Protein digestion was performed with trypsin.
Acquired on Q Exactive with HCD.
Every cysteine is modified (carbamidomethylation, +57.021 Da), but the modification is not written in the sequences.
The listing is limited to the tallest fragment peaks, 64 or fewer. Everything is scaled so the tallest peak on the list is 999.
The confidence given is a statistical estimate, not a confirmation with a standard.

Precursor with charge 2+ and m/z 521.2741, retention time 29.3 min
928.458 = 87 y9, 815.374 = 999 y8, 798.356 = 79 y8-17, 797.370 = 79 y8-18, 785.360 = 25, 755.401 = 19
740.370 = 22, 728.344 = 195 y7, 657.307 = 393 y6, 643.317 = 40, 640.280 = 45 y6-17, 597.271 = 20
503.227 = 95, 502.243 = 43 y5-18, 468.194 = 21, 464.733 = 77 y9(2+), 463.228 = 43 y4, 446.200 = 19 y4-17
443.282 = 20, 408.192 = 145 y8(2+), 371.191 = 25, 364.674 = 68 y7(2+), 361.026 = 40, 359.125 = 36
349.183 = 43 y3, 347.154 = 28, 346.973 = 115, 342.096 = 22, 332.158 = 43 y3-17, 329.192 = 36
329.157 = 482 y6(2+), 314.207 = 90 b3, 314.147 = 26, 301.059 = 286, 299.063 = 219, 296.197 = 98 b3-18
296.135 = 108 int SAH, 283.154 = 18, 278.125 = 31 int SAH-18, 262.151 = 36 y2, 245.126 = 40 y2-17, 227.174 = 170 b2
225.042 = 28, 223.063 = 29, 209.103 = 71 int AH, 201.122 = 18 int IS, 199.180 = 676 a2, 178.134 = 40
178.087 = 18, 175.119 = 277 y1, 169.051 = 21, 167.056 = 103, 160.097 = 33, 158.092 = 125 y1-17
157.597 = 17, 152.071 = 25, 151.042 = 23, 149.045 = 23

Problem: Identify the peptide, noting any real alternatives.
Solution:
  LISAHGNSSR (0.99)

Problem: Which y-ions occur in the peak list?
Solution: y1, y2, y3, y4, y6, y7, y8 and y9.

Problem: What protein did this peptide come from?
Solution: Bisphosphoglycerate mutase (BPGM, P07738), residues 184 to 193.

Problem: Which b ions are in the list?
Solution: b2 and b3.